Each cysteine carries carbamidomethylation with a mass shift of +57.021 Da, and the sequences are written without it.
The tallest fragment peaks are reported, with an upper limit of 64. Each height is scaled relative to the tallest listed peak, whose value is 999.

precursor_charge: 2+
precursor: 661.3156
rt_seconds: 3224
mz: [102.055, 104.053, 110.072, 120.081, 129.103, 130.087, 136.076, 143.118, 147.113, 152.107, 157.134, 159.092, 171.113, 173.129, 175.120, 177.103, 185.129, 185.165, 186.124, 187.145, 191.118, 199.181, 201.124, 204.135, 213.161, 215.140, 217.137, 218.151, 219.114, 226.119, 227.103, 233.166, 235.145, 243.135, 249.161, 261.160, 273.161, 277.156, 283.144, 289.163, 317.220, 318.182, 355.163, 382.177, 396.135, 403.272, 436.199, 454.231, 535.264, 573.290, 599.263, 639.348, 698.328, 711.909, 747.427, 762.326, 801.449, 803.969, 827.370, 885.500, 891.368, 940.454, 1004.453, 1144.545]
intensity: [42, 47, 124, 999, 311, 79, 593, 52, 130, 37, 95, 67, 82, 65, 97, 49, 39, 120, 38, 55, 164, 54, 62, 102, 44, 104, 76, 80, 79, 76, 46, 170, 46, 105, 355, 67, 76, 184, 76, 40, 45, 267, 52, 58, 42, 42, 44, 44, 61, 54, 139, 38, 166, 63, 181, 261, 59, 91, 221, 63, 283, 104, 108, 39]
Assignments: 102.055 E immonium, 104.053 M immonium, 120.081 F immonium, 136.076 Y immonium, 143.118 a2, 171.113 b2, 175.120 y1, 289.163 y2, 318.182 b3, 436.199 y3, 535.264 y4-CH4SO, 599.263 y4, 698.328 y5-CH4SO, 762.326 y5, 827.370 y6-CH4SO, 891.368 y6, 940.454 y7-CH4SO, 1004.453 y7, 1144.545 y9-CH4SO
Plausible peptides: {"LGFLEYYM[+15.9949]NR": "high, 99%"}
Modified residues: oxidation on M8; Elemental formula: C61H88N14O17S; Precursor error: -0.5 ppm; Share of listed intensity explained: 48%; Bond coverage: 8 of 9; Residues whose order the peaks leave open: L1-G2

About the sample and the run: Sample conditions: organism: mouse cecal microbiota; treatment: 100% U-13C glucose labelling; medium: deoxygenated M9 medium with 0.3 g/L sodium thioglycolate; setting: anaerobic incubation. Protease for the digest: trypsin. Acquisition: HCD on Orbitrap Fusion Lumos.